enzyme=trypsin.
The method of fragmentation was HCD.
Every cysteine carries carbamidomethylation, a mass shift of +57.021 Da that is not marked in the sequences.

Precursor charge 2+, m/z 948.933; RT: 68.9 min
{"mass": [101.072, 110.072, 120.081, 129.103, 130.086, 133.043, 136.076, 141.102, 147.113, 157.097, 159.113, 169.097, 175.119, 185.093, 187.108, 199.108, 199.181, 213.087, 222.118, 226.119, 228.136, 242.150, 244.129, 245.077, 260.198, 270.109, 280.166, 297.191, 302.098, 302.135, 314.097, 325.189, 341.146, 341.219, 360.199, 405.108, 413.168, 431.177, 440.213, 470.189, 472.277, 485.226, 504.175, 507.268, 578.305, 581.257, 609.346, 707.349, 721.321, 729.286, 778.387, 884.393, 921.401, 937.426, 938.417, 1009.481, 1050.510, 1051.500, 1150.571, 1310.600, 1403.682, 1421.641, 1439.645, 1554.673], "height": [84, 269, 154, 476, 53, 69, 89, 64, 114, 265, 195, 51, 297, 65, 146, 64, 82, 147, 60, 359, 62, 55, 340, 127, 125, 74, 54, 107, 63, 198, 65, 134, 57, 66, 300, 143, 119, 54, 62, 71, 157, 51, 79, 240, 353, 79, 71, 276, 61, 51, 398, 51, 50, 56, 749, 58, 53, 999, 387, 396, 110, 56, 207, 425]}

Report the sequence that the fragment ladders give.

The neutral mass calculated from the precursor m/z 948.933 and charge 2+ is 1895.851 Da.

y ladder (C-terminus first), start = water + proton (19.018):
y1 175.119: +156.101 = R
y3 360.199: +185.080 = a mass that would fit A + N, or G + Q
y4 507.268: +147.069 = F
y5 578.305: +71.037 = A
y6 707.349: +129.044 = a mass that would fit E
y7 778.387: +71.038 = A
y8 938.417: +160.030 = C(+57.02)
y9 1051.500: +113.083 = L/I
y10 1150.571: +99.071 = V
y11 1310.600: +160.029 = C(+57.02)
y12 1439.645: +129.045 = E
y13 1554.673: +115.028 = D
Interval from the last y ion to the full peptide (MH+): 342.19 = a mass that would fit R + W

For the b series, read from the N-terminus and start from a proton (1.007):
b 157.097: +156.090 = a mass that would fit R, or G + V
b 244.129: +87.032 = S

Joining the ladders at b 244.129 and y 1554.673: 99.06 = V

Combined: <gap 156.090>SVDECVLCA<gap 129.044>AF<gap 185.080>R. These steps give only the mass of each gap. Leu and Ile weigh the same, so both are written L.

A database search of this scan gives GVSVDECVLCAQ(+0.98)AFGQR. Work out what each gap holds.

GV weighs 156.090, for the gap of 156.090.
Q(+0.98) weighs 129.043, for the gap of 129.044.
GQ weighs 185.080, for the gap of 185.080.
Peptide mass: 1895.851 Da (calculated).

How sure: confident, 99%
Peak assignments: y9 = 1051.500 | y8 = 938.417 | a2 = 129.103 | y13 = 1554.673 | y7 = 778.387 | y11 = 1310.600 | y10 = 1150.571 | b3-H2O = 226.119 | y5 = 578.305 | b3 = 244.129 | y3 = 360.199 | y1 = 175.119 | y6 = 707.349 | b2 = 157.097 | y4 = 507.268 | y12 = 1439.645 | int. SVD = 302.135 | int. VS-CO = 159.113 | Imm-F = 120.081 | int. VS = 187.108 | int. DEC = 405.108 | b4-H2O = 325.189 | int. DE = 245.077 | Imm-Q = 101.072 | int. VDEC = 504.175 | Imm-C(cam) = 133.043 | b5-H2O = 440.213 | y12-H2O = 1421.641 | int. SVDE = 431.177 | int. VS-H2O = 169.097 | b7-H2O = 729.286